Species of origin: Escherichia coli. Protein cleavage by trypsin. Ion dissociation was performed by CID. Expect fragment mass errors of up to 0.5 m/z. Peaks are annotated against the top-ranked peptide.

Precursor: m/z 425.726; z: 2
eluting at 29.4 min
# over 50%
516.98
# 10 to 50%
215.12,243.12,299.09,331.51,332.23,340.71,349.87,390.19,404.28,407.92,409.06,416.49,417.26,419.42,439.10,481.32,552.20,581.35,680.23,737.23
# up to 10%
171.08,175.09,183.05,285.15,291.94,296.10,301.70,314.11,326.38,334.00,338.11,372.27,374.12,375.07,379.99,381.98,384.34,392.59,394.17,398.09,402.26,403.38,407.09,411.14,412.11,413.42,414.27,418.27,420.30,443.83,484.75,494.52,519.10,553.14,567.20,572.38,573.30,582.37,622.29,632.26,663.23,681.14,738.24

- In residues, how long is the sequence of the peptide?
  7 residues.

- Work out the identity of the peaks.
    171.08 b2+
  175.09 y1+
  299.09 b3+
  338.11 y2+
  340.71 y5++
  394.17 b4-H2O+
  412.11 b4+
  416.49 precursor-H2O++
  439.10 y3+
  552.20 y4+
  553.14 y4+ M+1
  663.23 y5-NH3+
  680.23 y5+
  681.14 y5+ M+1
  737.23 y6+
  738.24 y6+ M+1

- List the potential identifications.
  IGQLTM(diox)R (confidence 0.90)

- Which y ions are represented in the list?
  y1, y2, y3, y4, y5 and y6.